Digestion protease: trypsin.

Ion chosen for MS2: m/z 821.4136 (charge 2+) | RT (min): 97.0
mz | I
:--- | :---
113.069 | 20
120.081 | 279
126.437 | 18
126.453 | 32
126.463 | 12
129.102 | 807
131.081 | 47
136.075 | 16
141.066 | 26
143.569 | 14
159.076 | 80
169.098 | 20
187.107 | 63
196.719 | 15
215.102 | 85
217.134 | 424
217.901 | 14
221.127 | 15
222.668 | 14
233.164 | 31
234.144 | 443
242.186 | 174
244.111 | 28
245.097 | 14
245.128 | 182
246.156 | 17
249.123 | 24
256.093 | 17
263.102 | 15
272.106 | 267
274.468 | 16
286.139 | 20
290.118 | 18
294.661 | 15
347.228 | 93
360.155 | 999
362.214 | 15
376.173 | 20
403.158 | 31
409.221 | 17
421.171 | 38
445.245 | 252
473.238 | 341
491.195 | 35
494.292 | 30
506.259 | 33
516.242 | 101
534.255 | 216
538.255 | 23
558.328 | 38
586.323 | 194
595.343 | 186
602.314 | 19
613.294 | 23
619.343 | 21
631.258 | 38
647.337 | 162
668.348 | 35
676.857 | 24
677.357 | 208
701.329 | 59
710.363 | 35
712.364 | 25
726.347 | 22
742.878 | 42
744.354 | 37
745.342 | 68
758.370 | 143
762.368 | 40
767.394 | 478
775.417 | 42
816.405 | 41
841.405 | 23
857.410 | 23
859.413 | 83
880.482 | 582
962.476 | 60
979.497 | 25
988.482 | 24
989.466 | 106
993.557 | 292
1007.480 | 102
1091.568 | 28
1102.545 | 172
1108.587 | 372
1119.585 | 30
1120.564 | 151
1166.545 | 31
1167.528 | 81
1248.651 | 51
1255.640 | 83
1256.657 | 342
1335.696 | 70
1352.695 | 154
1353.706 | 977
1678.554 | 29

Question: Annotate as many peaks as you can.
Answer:
m/z 120.081: Imm-F
m/z 131.081: a2
m/z 141.066: b2-H2O
m/z 159.076: b2
m/z 234.144: y2
m/z 272.106: b3-H2O
m/z 286.139: internal LGD
m/z 290.118: b3
m/z 347.228: y3
m/z 360.155: internal PFD
m/z 421.171: internal GDTF
m/z 473.238: internal PFDI
m/z 491.195: internal MPFD
m/z 494.292: y4
m/z 586.323: internal PFDIL
m/z 595.343: y5
m/z 631.258: b6-H2O
m/z 668.348: y12-NH3²⁺
m/z 676.857: y12²⁺
m/z 710.363: y6
m/z 767.394: y7
m/z 857.410: b8-H2O
m/z 880.482: y8
m/z 993.557: y9
m/z 1091.568: y10-NH3
m/z 1108.587: y10
m/z 1255.640: y11
m/z 1335.696: y12-NH3
m/z 1352.695: y12

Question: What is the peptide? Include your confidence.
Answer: GTMPFDILGDTFLKS [very strong, 99%]

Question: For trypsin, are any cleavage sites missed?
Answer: The missed-cleavage count is 1, with no cut after K14.

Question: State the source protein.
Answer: Peptidase A1 domain-containing protein (SMACR_07843, A0A8S8ZLD4), residues 414 to 428.

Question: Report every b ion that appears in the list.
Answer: b2 and b3.

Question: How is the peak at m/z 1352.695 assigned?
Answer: m/z 1352.695 is labelled y12, which refers to the last 12 residues (PFDILGDTFLKS), charge 1+.